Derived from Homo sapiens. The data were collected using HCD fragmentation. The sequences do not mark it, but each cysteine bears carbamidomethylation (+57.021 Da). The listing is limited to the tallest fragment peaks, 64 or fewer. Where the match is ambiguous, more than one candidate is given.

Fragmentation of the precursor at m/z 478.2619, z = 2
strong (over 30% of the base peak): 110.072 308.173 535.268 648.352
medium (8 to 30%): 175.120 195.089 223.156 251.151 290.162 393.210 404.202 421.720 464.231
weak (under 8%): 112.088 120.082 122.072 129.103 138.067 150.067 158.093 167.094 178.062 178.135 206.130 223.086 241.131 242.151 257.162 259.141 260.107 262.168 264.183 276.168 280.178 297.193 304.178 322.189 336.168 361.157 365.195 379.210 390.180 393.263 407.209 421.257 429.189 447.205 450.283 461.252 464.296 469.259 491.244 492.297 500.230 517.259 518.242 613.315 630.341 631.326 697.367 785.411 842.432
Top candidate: IGHLAGMTR
Estimated probability: 0.99
Modified residues: none; Formula: C40H70N14O11S; Calculated mass: 954.5069 Da; Precursor error: +2.4 ppm; Intensity explained: 88%; Source protein: F-box/LRR-repeat protein 14 (FBXL14, Q8N1E6)
Peaks accounted for:
110.072  Imm-H
112.088  Imm-R-NH3
158.093  y1-NH3
167.094  internal GH-CO
175.120  y1
195.089  internal GH
223.156  internal HL-CO
242.151  internal LAG
251.151  internal HL
259.141  y2-NH3
260.107  internal AGM
276.168  y2
280.178  a3
290.162  b3-H2O
308.173  b3
322.189  internal HLA
361.157  internal AGMT
379.210  internal GHLA
390.180  y3-NH3
393.210  y7^2+
393.263  a4
407.209  y3
421.257  b4
421.720  y8^2+
447.205  y4-NH3
464.231  y4
469.259  precursor-H2O^2+
492.297  b5
517.259  y5-H2O
518.242  y5-NH3
535.268  y5
630.341  y6-H2O
631.326  y6-NH3
648.352  y6
785.411  y7
842.432  y8